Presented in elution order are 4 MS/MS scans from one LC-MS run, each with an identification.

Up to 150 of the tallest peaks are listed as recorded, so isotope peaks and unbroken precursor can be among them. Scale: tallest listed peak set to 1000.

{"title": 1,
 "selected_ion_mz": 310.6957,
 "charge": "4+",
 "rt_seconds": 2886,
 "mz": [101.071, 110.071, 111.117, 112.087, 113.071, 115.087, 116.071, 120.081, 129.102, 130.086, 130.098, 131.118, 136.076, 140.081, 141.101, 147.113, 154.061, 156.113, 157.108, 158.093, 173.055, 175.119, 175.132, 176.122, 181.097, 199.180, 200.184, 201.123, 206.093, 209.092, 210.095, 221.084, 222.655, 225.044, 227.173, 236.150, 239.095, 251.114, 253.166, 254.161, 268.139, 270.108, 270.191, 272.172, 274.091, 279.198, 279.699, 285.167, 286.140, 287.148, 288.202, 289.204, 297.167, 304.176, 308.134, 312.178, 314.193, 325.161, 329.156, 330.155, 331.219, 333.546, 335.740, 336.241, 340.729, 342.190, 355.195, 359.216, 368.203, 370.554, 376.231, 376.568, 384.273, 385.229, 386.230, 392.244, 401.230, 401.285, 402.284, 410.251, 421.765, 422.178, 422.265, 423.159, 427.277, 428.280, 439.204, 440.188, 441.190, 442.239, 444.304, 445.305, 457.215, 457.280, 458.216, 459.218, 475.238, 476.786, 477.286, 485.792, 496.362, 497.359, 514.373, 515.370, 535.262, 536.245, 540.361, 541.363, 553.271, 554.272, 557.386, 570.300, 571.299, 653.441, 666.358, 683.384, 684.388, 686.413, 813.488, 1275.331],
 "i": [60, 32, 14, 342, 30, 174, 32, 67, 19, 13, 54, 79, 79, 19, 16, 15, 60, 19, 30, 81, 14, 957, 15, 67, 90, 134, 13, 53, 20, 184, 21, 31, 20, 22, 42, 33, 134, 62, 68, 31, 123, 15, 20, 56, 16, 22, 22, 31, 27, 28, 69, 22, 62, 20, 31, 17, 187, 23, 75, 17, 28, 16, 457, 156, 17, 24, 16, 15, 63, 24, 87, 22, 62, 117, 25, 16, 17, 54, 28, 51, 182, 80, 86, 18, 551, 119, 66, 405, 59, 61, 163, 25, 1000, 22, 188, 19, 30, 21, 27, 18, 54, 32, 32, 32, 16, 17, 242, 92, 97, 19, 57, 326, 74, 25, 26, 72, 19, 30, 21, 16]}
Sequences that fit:
- LQRGDILLRR (0.99)
Monoisotopic mass: 1238.7571 Da; Residues whose order the peaks leave open: G4-D5
Ions assigned: 101.07: imm. Q; 112.09: imm. R-NH3; 157.11: y1-H2O; 158.09: y1-NH3; 173.06: internal GD; 175.12: y1; 176.12: y1+i; 199.18: internal IL-CO; 200.18: internal IL-CO+i; 222.66: y3²⁺; 227.17: internal IL; 270.19: internal LR; 279.20: y4²⁺; 285.17: internal QR; 286.14: internal GDI; 314.19: y2-NH3; 329.16: internal RGD; 331.22: y2; 333.55: y8³⁺; 335.74: y5²⁺; 336.24: y5²⁺+i; 342.19: internal QRG; 376.23: y9³⁺; 376.57: y9³⁺+i; 421.77: y7²⁺; 422.27: y7²⁺+i; 427.28: y3-NH3; 428.28: y3-NH3+i; 442.24: internal RGDI; 444.30: y3; 445.31: y3+i; 457.22: internal QRGD; 458.22: internal QRGD+i; 459.22: internal QRGD+2i; 496.36: internal ILLR; 540.36: y4-NH3; 541.36: y4-NH3+i; 553.27: b5-NH3; 554.27: b5-NH3+i; 557.39: y4; 570.30: b5; 571.30: b5+i; 653.44: y5-NH3; 666.36: b6-NH3; 683.38: b6; 684.39: b6+i

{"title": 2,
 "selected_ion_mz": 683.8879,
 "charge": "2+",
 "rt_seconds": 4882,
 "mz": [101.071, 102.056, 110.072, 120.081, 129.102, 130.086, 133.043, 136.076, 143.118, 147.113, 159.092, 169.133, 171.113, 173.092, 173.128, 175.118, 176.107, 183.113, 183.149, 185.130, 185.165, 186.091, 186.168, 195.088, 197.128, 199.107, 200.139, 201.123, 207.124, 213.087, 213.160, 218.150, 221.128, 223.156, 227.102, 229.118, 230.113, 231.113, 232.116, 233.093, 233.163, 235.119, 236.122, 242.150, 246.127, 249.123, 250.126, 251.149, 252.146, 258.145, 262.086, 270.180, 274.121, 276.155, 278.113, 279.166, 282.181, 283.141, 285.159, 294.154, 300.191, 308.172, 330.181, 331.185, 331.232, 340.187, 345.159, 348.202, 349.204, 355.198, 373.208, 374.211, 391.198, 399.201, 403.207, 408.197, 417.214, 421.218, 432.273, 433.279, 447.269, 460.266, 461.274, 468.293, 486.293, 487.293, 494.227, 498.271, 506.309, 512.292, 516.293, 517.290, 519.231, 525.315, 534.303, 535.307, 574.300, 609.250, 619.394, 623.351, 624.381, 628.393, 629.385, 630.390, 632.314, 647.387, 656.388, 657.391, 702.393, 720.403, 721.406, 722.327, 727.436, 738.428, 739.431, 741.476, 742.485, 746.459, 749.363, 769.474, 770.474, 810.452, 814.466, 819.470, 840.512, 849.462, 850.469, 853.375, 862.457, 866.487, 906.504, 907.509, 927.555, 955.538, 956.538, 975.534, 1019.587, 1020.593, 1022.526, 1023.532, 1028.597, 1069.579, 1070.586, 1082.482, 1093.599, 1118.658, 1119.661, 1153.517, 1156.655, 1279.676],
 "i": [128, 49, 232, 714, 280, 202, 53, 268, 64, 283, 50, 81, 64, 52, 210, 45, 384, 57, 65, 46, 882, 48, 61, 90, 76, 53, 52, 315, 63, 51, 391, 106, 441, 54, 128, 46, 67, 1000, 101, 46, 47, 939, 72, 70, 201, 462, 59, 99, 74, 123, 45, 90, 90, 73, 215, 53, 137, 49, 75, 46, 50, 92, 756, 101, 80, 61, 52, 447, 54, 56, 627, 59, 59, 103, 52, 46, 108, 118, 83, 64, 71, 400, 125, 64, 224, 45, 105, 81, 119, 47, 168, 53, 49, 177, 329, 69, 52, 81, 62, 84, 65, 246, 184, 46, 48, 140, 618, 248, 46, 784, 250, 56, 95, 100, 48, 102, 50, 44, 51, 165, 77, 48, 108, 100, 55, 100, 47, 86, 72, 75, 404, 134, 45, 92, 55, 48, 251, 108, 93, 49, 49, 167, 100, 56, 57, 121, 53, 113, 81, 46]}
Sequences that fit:
- FTVISVPHLPEK (0.99)
Monoisotopic mass: 1365.7656 Da; Residues whose order the peaks leave open: F1-T2
Ions assigned: 102.06: imm. E; 110.07: imm. H; 120.08: imm. F; 129.10: y1-H2O; 130.09: y1-NH3; 147.11: y1; 221.13: a2; 231.11: b2-H2O; 232.12: b2-H2O+i; 249.12: b2; 250.13: b2+i; 258.15: y2-H2O; 276.16: y2; 282.18: internal VIS-H2O; 300.19: internal VIS; 330.18: b3-H2O; 331.19: b3-H2O+i; 340.19: internal LPE; 348.20: internal PHL; 349.20: internal PHL+i; 355.20: y3-H2O; 373.21: y3; 374.21: y3+i; 421.22: internal SVPH; 447.27: internal VPHL; 486.29: y4; 487.29: y4+i; 574.30: internal PHLPE; 623.35: y5; 702.39: y6-H2O; 720.40: y6; 721.41: y6+i; 819.47: y7; 906.50: y8; 907.51: y8+i; 1019.59: y9; 1020.59: y9+i; 1118.66: y10; 1119.66: y10+i
Another precursor seems to contribute: RFGVPVIADGGIQNVGHIAK (3+), giving 218.15: y2; 331.23: y3; 460.27: b4; 468.29: y4; 525.32: y5; 624.38: y6; 656.39: b6; 738.43: y7; 769.47: b7; 840.51: b8; 866.49: y8; 955.54: b9; 1069.58: b11; 1279.68: y13

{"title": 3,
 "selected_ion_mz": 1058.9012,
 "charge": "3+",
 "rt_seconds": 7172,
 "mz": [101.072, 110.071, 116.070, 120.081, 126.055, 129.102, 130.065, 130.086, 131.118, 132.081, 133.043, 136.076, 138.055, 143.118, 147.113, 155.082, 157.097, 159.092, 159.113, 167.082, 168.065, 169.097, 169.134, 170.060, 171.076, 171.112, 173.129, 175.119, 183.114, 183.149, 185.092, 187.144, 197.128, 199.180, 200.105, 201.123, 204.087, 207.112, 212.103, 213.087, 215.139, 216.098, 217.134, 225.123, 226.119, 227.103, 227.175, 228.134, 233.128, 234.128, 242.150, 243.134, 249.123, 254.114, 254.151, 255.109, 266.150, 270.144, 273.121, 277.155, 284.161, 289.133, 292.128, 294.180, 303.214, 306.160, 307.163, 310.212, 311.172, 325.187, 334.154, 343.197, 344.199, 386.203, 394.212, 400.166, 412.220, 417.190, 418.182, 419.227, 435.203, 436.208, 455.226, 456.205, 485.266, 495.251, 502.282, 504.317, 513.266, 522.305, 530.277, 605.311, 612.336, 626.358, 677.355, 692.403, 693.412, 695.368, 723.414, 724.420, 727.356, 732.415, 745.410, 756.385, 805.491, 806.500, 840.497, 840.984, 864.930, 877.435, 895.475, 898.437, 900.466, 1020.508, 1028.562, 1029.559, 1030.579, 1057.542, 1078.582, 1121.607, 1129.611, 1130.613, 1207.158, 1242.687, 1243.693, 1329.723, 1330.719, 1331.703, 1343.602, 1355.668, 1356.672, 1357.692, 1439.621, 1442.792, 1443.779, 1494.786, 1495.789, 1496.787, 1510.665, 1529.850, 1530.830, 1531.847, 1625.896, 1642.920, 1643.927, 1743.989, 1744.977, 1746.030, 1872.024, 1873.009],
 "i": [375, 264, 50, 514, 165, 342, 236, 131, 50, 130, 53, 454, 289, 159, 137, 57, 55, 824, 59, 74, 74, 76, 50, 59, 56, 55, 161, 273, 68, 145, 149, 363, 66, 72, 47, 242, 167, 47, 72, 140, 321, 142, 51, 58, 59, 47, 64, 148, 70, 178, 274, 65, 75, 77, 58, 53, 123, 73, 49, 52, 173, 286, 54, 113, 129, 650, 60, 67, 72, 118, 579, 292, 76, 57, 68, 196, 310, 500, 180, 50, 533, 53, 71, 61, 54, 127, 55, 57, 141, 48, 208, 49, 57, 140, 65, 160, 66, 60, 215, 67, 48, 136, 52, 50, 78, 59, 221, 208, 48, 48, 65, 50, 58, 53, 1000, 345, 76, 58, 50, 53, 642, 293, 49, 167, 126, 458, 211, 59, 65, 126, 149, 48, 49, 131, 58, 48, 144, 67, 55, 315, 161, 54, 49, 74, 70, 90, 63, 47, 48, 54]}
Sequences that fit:
- WFTIQSGLSPSVQTLSLSITPAQTAAWRK (0.90)
Monoisotopic mass: 3173.6873 Da; Residues whose order the peaks leave open: W1-F2, I4-L8, P10-V12, P21-Q23, T24-W27
Ions assigned: 101.07: imm. Q; 120.08: imm. F; 129.10: y1-H2O; 130.09: y1-NH3; 147.11: y1; 159.09: imm. W; 255.11: internal QSG-H2O; 266.15: internal PSV-H2O; 270.14: internal TPA; 273.12: internal QSG; 284.16: internal PSV; 303.21: y2; 306.16: a2; 307.16: a2+i; 325.19: internal TIQ-H2O; 334.15: b2; 343.20: internal TIQ; 344.20: internal TIQ+i; 386.20: internal IQSG; 412.22: internal PSVQ; 417.19: b3-H2O; 435.20: b3; 436.21: b3+i; 513.27: internal PSVQT; 530.28: b4-H2O; 732.42: y6; 1020.51: b9; 1028.56: y9; 1029.56: y9+i; 1121.61: y21²⁺; 1129.61: y10; 1130.61: y10+i; 1242.69: y11; 1243.69: y11+i; 1329.72: y12; 1330.72: y12+i; 1442.79: y13; 1529.85: y14; 1625.90: y15-NH3; 1642.92: y15; 1643.93: y15+i; 1743.99: y16; 1744.98: y16+i; 1872.02: y17

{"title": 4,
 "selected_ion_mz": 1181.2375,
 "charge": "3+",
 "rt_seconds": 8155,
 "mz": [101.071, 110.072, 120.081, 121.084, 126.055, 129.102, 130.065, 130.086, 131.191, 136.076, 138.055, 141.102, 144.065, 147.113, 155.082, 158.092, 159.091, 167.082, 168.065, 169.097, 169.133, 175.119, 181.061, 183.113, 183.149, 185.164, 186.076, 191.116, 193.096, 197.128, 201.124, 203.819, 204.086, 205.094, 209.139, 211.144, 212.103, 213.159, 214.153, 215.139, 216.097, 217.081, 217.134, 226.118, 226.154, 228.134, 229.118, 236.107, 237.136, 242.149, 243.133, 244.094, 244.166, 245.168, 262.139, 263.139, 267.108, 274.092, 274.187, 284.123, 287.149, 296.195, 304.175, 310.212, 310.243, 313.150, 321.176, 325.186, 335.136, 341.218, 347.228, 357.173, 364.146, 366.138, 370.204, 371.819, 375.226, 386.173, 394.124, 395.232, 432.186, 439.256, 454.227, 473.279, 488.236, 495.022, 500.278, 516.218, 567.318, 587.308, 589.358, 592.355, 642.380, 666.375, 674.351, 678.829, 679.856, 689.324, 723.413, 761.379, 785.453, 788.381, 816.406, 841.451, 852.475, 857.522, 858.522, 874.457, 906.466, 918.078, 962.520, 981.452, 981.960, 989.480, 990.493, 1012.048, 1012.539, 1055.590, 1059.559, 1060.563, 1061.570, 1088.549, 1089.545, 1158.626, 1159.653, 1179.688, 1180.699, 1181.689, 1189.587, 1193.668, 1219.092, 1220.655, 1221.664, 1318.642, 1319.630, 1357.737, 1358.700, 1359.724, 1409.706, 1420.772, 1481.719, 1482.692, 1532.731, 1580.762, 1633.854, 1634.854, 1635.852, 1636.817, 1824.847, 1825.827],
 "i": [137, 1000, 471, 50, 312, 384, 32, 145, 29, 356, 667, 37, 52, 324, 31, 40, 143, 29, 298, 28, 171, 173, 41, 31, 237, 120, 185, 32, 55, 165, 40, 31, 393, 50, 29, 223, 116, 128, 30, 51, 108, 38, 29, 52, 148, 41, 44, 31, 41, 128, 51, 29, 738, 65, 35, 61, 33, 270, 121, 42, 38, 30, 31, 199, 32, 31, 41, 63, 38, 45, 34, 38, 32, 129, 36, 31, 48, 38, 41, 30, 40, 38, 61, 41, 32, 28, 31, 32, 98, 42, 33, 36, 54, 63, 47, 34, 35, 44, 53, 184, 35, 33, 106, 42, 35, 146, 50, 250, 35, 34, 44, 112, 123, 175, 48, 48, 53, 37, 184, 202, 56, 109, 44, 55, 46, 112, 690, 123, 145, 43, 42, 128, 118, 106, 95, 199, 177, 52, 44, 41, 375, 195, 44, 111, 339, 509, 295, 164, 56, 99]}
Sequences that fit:
- VLQSEFC[+57.0215]NAVREVYEHVYETVDISSSPEVR (0.99)
Monoisotopic mass: 3540.6831 Da; Residues whose order the peaks leave open: V1-L2, S4-V13, Y14-E15, P27-E28
Ions assigned: 101.07: imm. Q; 110.07: imm. H; 120.08: imm. F; 121.08: imm. F+i; 136.08: imm. Y; 158.09: y1-NH3; 175.12: y1; 185.16: a2; 213.16: b2; 274.19: y2; 341.22: b3; 364.15: internal SEF; 500.28: y4; 587.31: y5; 674.35: y6; 761.38: y7; 874.46: y8; 981.45: b16²⁺; 981.96: b16²⁺+i; 989.48: y9; 1088.55: y10; 1089.55: y10+i; 1189.59: y11; 1318.64: y12; 1481.72: y13; 1532.73: b13; 1580.76: y14; 1824.85: b15

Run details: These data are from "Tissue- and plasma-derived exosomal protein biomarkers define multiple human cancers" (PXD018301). Species listed for the study: Homo sapiens and Mus musculus. Sample conditions: strain: Pan02 (pancreatic cancer cell line); material: exosomes from cell culture supernatant; extract: sequential ultracentrifugation, tryptic digest. For digestion, trypsin was used. Ion dissociation was performed by HCD.